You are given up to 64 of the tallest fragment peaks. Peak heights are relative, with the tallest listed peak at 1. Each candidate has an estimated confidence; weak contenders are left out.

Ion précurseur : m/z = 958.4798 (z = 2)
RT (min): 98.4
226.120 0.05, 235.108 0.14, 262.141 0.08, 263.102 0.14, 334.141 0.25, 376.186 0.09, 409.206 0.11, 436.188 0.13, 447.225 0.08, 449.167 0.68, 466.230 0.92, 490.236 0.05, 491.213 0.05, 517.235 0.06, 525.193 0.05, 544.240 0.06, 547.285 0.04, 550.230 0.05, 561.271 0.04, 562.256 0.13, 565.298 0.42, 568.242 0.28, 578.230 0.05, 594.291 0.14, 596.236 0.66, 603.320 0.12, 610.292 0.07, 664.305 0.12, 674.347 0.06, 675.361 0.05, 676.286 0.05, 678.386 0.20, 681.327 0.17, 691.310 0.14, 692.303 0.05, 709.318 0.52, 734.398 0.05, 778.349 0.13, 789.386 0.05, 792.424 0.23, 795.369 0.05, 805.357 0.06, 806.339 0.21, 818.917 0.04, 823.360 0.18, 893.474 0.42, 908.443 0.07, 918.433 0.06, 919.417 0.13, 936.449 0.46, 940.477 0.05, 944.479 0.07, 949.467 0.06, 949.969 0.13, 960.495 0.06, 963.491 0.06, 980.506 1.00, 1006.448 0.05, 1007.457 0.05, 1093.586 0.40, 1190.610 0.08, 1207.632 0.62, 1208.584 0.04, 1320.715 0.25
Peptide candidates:
1. DFADFLNLSTNLVGFDK - very strong
Monoisotopic mass: 1914.9363 Da; Mass error: +4.5 ppm; Bond coverage: 14 of 16; Observed mass: 1914.945 Da
Explained peaks: 235.108 [a_2], 262.141 [y_2], 263.102 [b_2], 334.141 [b_3], 376.186 [int(DFL)], 409.206 [y_3], 447.225 [int(ADFL)], 449.167 [b_4], 466.230 [y_4], 547.285 [y_5-H2O], 565.298 [y_5], 568.242 [a_5], 578.230 [b_5-H2O], 596.236 [b_5], 678.386 [y_6], 681.327 [a_6], 691.310 [b_6-H2O], 709.318 [b_6], 734.398 [y_13²⁺], 792.424 [y_7], 795.369 [a_7], 805.357 [b_7-H2O], 806.339 [b_7-NH3], 818.917 [y_15-NH3²⁺], 823.360 [b_7], 893.474 [y_8], 918.433 [b_8-H2O], 919.417 [b_8-NH3], 936.449 [b_8], 949.467 [prec-H2O²⁺], 949.969 [prec-NH3²⁺], 980.506 [y_9], 1006.448 [b_9-NH3], 1007.457 [b_9-NH3 M+1], 1093.586 [y_10], 1190.610 [y_11-NH3], 1207.632 [y_11], 1320.715 [y_12]

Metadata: Sample: Adineta vaga. Experimental condition: material: whole animal soluble protein extract. Protease for the digest: trypsin. The instrument in this experiment was timsTOF Pro.